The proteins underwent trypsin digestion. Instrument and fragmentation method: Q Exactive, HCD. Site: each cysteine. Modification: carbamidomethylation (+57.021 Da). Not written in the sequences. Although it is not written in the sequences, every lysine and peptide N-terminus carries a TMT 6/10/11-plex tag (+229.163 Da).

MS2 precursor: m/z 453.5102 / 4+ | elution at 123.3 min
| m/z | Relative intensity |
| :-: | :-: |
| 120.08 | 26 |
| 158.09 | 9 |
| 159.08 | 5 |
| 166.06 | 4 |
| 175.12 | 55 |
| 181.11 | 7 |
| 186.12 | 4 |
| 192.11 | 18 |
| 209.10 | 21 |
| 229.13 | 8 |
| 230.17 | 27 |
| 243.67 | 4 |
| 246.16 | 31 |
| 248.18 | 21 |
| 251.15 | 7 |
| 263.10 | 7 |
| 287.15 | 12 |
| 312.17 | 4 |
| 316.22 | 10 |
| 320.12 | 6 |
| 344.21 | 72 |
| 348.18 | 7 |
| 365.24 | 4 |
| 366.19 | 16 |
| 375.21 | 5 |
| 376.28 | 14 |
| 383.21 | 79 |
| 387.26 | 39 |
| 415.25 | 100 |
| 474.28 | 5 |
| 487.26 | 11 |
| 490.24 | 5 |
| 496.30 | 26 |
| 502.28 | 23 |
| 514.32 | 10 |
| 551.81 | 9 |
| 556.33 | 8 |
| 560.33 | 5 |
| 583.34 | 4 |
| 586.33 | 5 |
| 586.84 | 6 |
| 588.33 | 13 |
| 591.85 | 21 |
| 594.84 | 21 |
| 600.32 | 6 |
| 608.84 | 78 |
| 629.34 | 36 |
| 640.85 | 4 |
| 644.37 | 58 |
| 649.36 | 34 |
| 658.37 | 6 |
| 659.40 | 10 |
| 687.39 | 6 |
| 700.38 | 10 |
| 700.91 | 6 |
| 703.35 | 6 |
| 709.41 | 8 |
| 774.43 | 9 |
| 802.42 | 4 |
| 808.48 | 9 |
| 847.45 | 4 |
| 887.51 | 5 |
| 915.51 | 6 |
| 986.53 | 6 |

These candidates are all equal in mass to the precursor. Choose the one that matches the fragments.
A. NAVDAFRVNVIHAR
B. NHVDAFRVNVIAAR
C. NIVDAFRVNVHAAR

(A)
Looking at matched b and y ions, we get 20 for A, 3 for B and 3 for C.

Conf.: 0.99
Fragment ions: imm. F (120.08), y1-NH3 (158.09), y1 (175.12), internal HA-CO (181.11), y3²⁺ (192.11), internal HA (209.10), y2-NH3 (229.13), whole tag (230.17), y2 (246.16), internal IH (251.15), a1 (316.22), b1 (344.21), y3-NH3 (366.19), internal AFR (375.21), y3 (383.21), a2 (387.26), b2 (415.25), y8-NH3²⁺ (474.28), internal DAFR (490.24), y4 (496.30), b7²⁺ (502.28), b3 (514.32), b8²⁺ (551.81), y9²⁺ (556.33), y10-NH3²⁺ (583.34), y10²⁺ (591.85), b9-NH3²⁺ (600.32), b9²⁺ (608.84), b4 (629.34), y11-NH3²⁺ (640.85), y11²⁺ (649.36), b10²⁺ (658.37), b5 (700.38), y6 (709.41), y7 (808.48), b6 (847.45), b7-NH3 (986.53)